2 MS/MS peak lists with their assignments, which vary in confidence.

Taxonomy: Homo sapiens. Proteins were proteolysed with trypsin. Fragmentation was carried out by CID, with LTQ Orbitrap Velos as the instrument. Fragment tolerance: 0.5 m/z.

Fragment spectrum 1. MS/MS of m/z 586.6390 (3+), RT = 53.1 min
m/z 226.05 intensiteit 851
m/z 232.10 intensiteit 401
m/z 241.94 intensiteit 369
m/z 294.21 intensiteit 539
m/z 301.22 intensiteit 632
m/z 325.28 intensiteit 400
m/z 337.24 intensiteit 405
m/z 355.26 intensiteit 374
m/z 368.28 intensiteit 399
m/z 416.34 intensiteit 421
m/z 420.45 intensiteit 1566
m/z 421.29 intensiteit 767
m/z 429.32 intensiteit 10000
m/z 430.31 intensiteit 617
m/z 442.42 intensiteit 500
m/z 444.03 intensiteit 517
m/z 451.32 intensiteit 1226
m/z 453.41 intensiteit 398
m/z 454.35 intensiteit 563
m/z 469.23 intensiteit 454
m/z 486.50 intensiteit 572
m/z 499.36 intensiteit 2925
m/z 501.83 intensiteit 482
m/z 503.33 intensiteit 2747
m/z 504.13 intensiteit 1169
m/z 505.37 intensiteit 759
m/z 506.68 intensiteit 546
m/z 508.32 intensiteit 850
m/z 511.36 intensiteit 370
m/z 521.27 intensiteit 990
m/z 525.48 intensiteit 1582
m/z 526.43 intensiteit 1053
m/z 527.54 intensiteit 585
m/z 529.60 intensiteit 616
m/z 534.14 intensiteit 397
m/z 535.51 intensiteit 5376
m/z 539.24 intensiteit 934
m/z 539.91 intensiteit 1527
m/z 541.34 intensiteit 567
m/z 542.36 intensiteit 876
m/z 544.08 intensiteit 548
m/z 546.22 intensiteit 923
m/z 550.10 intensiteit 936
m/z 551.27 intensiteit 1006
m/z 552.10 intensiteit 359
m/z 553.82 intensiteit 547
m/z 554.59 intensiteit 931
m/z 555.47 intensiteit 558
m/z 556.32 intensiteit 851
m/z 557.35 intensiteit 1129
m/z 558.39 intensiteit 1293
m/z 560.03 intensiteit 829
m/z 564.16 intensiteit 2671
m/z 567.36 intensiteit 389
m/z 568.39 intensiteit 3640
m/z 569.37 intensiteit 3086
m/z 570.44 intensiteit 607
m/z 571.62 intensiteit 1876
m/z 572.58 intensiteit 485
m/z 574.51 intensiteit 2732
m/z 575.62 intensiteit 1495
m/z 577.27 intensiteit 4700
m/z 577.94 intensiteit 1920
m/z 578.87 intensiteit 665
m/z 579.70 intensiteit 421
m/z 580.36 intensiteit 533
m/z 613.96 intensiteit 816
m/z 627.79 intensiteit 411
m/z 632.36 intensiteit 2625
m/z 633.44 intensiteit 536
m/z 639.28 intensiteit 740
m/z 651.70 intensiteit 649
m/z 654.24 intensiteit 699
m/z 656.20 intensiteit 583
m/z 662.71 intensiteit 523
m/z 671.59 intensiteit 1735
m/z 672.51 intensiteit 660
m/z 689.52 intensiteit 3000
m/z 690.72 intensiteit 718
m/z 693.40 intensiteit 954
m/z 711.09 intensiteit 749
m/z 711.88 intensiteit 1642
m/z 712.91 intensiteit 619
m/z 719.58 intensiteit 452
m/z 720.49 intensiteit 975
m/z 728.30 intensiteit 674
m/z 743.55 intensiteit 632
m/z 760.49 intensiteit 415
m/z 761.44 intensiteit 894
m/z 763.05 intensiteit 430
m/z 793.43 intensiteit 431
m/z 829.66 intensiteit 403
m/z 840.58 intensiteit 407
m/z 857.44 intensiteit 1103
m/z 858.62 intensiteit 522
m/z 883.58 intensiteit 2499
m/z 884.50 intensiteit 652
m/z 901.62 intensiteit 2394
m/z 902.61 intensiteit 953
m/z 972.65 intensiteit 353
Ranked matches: {"[Acetyl]-LYKELPDPQESIQR": 0.80}
Peak assignments: 416.34 (y(3)), 429.32 (y(7)++), 451.32 (b(7)++), 503.33 (y(4)), 504.13 (y(4) isotope), 535.51 (y(9)++), 558.39 (b(4)-H2O), 564.16 (b(9)++), 632.36 (y(5)), 633.44 (y(5) isotope), 689.52 (b(5)), 690.72 (b(5) isotope), 720.49 (y(12)++), 760.49 (y(6)), 857.44 (y(7)), 858.62 (y(7) isotope), 901.62 (b(7)), 902.61 (b(7) isotope), 972.65 (y(8))

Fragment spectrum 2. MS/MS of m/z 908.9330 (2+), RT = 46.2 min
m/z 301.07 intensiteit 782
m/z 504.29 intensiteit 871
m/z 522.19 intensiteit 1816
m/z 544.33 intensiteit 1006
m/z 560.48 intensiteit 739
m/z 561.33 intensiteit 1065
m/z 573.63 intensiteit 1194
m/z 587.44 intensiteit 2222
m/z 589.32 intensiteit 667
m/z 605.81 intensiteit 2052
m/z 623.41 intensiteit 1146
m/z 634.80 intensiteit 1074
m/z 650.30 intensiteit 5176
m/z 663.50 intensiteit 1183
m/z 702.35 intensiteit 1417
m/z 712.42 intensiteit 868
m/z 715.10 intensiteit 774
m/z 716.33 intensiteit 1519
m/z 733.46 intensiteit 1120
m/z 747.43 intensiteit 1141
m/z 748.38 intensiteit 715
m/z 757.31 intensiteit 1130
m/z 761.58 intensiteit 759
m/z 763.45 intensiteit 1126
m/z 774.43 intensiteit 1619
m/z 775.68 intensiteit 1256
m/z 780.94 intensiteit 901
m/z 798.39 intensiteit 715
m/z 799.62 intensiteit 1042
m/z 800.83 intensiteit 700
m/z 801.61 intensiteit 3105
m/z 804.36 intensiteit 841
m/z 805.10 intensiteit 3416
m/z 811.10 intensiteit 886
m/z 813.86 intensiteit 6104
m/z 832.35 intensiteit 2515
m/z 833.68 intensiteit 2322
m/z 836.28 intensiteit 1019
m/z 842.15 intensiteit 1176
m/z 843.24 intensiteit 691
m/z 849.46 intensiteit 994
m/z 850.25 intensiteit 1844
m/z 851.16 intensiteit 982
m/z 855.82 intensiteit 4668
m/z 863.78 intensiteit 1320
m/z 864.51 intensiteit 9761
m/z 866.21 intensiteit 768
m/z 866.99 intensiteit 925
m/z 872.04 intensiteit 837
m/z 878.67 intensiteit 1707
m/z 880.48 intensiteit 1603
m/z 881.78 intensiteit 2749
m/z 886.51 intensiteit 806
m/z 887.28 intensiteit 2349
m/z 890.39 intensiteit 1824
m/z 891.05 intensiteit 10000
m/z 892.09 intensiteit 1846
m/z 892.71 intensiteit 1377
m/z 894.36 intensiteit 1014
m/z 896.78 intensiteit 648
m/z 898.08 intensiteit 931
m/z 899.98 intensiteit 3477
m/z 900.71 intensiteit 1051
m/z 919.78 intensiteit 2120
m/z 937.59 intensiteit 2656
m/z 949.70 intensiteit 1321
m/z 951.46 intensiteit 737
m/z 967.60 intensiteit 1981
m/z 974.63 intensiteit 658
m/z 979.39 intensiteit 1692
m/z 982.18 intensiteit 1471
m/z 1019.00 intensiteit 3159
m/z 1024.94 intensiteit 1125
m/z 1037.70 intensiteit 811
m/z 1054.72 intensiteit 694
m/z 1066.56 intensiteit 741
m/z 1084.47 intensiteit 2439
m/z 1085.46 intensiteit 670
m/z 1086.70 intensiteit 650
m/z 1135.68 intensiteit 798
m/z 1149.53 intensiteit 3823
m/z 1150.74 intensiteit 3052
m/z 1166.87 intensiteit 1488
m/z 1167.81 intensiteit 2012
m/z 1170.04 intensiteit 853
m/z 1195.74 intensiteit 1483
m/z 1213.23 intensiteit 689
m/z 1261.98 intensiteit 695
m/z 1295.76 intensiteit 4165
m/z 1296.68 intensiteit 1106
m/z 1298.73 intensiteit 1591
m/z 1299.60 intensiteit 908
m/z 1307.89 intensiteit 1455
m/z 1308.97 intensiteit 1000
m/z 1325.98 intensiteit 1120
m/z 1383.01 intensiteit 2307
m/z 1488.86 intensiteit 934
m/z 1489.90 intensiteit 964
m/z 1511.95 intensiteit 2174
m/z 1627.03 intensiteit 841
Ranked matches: {"NTLYLQM[Oxidation]SSLKSEDTA": 0.99}
Molecular formula: C76H125N19O30S | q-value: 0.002
Peak assignments: 504.29 (y(5)-H2O), 522.19 (y(5)), 587.44 (b(5)-H2O), 650.30 (y(6)), 663.50 (y(12)++), 733.46 (b(6)), 763.45 (y(7)), 801.61 (y(14)++), 864.51 (b(15)++), 880.48 (b(7)), 899.98 (precursor-H2O++), 937.59 (y(9)), 949.70 (b(8)-H2O), 967.60 (b(8)), 1054.72 (b(9)), 1066.56 (y(10)-H2O), 1084.47 (y(10)), 1085.46 (y(10) isotope), 1167.81 (b(10)), 1295.76 (b(11)), 1296.68 (b(11) isotope), 1325.98 (y(12)), 1383.01 (b(12)), 1488.86 (y(13)), 1489.90 (y(13) isotope), 1511.95 (b(13)), 1627.03 (b(14))